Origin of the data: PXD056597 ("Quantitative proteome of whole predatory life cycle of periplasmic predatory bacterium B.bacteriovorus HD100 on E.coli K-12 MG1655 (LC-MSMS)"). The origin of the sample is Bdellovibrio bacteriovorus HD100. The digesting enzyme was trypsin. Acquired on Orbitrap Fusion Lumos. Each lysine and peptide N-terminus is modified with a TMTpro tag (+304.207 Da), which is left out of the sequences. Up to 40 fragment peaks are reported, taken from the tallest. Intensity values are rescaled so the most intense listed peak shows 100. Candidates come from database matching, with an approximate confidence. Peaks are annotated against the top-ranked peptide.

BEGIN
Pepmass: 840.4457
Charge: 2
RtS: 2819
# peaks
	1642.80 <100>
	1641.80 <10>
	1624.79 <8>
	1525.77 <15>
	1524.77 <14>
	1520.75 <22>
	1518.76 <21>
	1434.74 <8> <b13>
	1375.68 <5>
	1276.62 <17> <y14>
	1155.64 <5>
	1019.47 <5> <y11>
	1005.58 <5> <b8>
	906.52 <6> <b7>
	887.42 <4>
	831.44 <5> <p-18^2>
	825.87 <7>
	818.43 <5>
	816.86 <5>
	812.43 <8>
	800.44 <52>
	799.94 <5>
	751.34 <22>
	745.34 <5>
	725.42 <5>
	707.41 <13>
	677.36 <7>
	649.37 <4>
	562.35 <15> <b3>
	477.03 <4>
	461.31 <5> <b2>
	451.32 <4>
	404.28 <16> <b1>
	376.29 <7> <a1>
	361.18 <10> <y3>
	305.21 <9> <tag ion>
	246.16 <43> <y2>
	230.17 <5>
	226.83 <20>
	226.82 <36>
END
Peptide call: VGTVSGTVAAGDDAR (prob. 99%)
PTMs: only the fixed ones
Calculated monoisotopic mass: 1678.8811 Da
Error: -2.5 ppm
Matched intensity: 27%
Backbone bonds with an ion: 8 of 14
Source protein: Phage related tail fibre protein (Bd2565, Q6MK48)
Location: 242-256
Species: Bdellovibrio bacteriovorus
Measured neutral mass: 1678.877 Da
Stretches of unproven order: S5-T7, A9-D12, A14-R15